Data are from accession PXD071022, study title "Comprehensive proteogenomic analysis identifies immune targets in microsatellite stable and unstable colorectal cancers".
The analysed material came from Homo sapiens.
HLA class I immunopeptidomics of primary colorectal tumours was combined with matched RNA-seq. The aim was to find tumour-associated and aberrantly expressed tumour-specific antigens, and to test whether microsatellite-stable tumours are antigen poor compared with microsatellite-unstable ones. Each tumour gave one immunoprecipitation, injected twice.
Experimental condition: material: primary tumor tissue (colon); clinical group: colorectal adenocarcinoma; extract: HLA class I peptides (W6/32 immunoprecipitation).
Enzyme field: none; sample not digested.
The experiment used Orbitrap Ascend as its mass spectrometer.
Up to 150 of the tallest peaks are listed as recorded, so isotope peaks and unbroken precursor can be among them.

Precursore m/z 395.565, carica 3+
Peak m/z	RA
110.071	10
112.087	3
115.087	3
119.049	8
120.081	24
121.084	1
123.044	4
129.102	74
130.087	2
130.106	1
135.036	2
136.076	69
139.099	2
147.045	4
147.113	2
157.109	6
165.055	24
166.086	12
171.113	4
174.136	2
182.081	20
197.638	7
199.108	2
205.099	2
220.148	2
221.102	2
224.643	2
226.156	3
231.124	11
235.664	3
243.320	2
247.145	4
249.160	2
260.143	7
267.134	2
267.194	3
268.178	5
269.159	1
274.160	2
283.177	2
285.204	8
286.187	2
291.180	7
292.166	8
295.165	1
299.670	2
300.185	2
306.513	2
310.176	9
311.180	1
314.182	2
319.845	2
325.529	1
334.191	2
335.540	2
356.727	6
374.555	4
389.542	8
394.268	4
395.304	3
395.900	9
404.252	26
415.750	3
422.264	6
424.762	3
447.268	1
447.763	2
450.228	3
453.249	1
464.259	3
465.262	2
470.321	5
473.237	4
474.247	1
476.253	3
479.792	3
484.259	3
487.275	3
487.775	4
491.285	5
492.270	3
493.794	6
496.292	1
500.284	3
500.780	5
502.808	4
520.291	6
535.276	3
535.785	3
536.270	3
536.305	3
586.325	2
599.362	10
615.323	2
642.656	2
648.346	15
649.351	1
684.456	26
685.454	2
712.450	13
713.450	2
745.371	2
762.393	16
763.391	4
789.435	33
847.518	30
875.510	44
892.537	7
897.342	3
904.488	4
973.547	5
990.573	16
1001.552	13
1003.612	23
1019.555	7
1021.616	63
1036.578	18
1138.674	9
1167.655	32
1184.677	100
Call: GKRKEIYKY [0.99]
Molecular formula: C55H89N15O14
Theoretical neutral mass: 1183.6713 Da
Bonds covered: 6 of 8
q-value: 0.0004
Species: Homo sapiens
Measured neutral mass: 1183.673 Da
Peak labels: 1184.677 -> prec; 136.076 -> imm. Y; 875.510 -> b(7); 847.518 -> a(7); 684.456 -> a(6); 1003.612 -> b(8); 182.081 -> y(1); 712.450 -> b(6); 599.362 -> b(5); 310.176 -> y(2); 292.166 -> y(2)-H2O; 291.180 -> b(5)-H2O^2; 493.794 -> b(8)-NH3^2; 356.727 -> b(6)^2; 470.321 -> b(4); 491.285 -> y(7)-H2O^2; 473.237 -> y(3); 235.664 -> b(4)^2; 112.087 -> imm. R-NH3; 500.284 -> y(7)^2; 300.185 -> b(5)^2; 586.325 -> y(4); 685.454 -> a(6) isotope; 713.450 -> b(6) isotope; 311.180 -> y(2) isotope